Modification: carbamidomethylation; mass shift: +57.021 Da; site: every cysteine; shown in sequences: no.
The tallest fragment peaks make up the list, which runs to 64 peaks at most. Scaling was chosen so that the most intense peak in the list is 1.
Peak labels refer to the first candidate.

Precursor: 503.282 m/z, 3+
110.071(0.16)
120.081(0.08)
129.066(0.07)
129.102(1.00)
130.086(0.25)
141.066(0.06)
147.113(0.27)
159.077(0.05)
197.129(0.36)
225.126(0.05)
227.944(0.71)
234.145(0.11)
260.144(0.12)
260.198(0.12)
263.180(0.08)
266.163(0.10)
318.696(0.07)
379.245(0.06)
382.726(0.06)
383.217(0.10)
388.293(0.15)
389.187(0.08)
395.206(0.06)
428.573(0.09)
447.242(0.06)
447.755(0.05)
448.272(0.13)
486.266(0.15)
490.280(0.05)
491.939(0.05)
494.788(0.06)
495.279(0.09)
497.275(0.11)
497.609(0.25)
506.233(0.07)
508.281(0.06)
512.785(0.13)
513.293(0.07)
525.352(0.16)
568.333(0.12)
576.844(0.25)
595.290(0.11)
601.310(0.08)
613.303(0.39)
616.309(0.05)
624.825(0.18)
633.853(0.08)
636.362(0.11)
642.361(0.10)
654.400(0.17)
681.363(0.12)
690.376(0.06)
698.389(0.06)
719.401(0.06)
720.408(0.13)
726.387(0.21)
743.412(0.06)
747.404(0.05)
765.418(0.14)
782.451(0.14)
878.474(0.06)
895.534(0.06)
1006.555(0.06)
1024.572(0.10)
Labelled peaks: 110.07 is immonium H; 129.10 is y1-H2O; 130.09 is y1-NH3; 147.11 is y1; 197.13 is a2; 225.13 is b2; 260.14 is int MK; 260.20 is y2; 263.18 is y4++; 266.16 is int HK; 318.70 is y5-H2O++; 379.25 is int HKI; 382.73 is y6-H2O++; 383.22 is y6-NH3++; 388.29 is y3; 389.19 is int MKE; 395.21 is int EHK; 448.27 is y7++; 497.28 is p-H2O+++; 497.61 is p-NH3+++; 512.79 is y8++; 525.35 is y4; 568.33 is y9-NH3++; 576.84 is y9++; 595.29 is b5-H2O; 613.30 is b5; 616.31 is b10-NH3++; 624.83 is b10++; 633.85 is y10-NH3++; 642.36 is y10++; 654.40 is y5; 681.36 is b11++; 698.39 is a6; 726.39 is b6; 765.42 is y6-NH3; 782.45 is y6; 895.53 is y7; 1006.56 is y8-H2O; 1024.57 is y8
Match: (-17.03)-QIMKEIQEHKIK 99%
Mods: cyclisation to pyroglutamate on the N-terminus
Theoretical neutral mass: 1506.8228 Da
Matched intensity: 71%
Bond coverage: 10 of 11
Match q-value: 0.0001
Residues whose order the peaks leave open: Q1-I2

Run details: Species in the dataset: Mus musculus and Heterocephalus glaber. Experimental condition: extract: in-gel tryptic digest. Enzymatic digestion was performed using trypsin. Tandem mass spectra were obtained on Orbitrap Exploris 480 by means of HCD fragmentation.